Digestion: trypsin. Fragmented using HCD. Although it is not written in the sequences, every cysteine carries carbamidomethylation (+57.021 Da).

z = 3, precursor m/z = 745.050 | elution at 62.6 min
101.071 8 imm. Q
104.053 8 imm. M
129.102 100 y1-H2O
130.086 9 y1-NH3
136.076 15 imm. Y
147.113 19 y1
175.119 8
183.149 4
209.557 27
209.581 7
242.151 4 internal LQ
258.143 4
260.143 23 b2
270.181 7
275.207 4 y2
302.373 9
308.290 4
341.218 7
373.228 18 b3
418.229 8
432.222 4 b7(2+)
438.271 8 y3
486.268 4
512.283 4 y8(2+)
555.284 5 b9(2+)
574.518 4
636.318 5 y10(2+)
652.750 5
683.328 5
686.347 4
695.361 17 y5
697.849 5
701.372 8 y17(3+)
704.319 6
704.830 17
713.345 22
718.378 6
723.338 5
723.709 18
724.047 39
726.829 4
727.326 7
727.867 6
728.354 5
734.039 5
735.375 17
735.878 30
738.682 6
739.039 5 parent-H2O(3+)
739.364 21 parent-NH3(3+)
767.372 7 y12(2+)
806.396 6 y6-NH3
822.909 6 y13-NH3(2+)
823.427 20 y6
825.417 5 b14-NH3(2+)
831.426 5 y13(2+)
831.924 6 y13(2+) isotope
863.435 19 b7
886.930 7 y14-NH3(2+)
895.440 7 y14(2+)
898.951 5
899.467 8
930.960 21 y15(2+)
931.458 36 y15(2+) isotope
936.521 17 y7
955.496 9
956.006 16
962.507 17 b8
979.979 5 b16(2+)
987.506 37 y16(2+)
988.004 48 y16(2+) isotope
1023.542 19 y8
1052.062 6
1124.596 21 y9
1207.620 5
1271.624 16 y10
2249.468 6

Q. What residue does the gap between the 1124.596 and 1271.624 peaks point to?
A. gap=147.028; residue=methionine (M) with oxidation; residue mass=147.035

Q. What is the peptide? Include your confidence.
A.
  MKLAQQYVM(+15.99)TSLQQEYKK, confident